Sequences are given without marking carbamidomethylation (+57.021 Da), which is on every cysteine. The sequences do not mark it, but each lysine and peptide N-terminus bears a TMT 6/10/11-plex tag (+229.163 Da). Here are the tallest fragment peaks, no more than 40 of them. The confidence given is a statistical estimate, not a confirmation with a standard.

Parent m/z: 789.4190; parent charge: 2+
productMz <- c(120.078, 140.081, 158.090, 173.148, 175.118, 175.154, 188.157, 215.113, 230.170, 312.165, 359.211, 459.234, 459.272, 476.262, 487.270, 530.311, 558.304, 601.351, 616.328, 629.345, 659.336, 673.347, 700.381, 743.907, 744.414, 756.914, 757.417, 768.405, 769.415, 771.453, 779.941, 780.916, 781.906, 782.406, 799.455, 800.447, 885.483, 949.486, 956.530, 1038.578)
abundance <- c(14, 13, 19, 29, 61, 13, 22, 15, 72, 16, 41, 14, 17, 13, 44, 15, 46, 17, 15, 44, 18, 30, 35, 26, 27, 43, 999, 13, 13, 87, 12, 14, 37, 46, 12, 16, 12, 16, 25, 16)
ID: EQAAAVM[Oxidation]GVFGPR (prob. 0.99)
Mods: oxidation on M7
Molecular formula: C66[13C]4H113N18[15N]O20S
Calculated monoisotopic mass: 1576.8235 Da
Precursor error: -0.0 ppm
Intensity explained: 80%
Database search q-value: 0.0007
Neutral mass: 1576.823 Da
Residues the ladder does not order: M7-V9, F10-P12
Interpreted peaks: p-CH4SO++ = 757.417, a6 = 771.453, tag ion = 230.170, y1 = 175.118, b3 = 558.304, b4 = 629.345, b2 = 487.270, b1 = 359.211, b5 = 700.381, y10-CH4SO = 956.530, y1-NH3 = 158.090, a2 = 459.272, a4 = 601.351, y9 = 949.486, b9-CH4SO = 1038.578, y3-NH3 = 312.165, a3 = 530.311, immonium F = 120.078, y4-NH3 = 459.234, p-NH3++ = 780.916, y4 = 476.262, b6 = 799.455

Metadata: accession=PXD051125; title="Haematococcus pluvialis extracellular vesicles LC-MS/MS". Experimental condition: organism: Haematococcus pluvialis; material: extracellular vesicles from culture medium; treatment: high light (350 µmol/m2/s) and sodium acetate (45 mM) stress; extract: exosome protein extraction kit, tryptic peptides; method: TMT labelling, HPLC fractionation, LC-MS/MS. Enzyme: trypsin.